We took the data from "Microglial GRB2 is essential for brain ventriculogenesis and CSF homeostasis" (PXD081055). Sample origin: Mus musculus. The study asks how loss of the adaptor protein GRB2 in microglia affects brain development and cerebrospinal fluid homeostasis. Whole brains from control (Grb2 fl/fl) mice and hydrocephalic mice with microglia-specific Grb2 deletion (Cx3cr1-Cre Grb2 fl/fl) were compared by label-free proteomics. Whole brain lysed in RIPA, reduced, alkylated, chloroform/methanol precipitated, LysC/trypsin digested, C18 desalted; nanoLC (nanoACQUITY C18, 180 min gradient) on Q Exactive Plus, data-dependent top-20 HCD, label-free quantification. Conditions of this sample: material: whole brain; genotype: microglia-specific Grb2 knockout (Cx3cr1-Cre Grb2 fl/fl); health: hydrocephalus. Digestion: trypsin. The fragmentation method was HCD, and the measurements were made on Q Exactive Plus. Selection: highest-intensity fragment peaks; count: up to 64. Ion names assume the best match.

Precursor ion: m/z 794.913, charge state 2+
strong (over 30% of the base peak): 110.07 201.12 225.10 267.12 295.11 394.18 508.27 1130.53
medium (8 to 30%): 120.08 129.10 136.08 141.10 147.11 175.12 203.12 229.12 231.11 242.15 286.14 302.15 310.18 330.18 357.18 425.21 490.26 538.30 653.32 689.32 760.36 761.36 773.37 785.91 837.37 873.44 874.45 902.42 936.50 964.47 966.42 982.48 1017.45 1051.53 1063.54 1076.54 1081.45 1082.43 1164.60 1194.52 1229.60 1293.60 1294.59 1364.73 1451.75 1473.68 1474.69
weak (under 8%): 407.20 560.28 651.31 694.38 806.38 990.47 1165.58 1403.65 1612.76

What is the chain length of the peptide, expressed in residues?
Its length is 14 residues.

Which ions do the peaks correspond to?
147.11,y1
310.18,y2
508.27,y4
694.38,y6
936.50,y8
1051.53,y9
1364.73,y12
1451.75,y13
225.10,b2
425.21,b4
538.30,b5
653.32,b6
982.48,b9
129.10,y1-18
490.26,y4-18
407.20,b4-18
964.47,b9-18
1063.54,b10-18
785.91,parent-18^2+
110.07,immonium H
136.08,immonium Y

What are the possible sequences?
HSSLIDIESVPTYK, probability 99%

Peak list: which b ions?
b2, b4, b5, b6 and b9.

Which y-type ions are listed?
y1, y2, y4, y6, y8, y9, y12 and y13.

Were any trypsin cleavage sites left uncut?
Zero.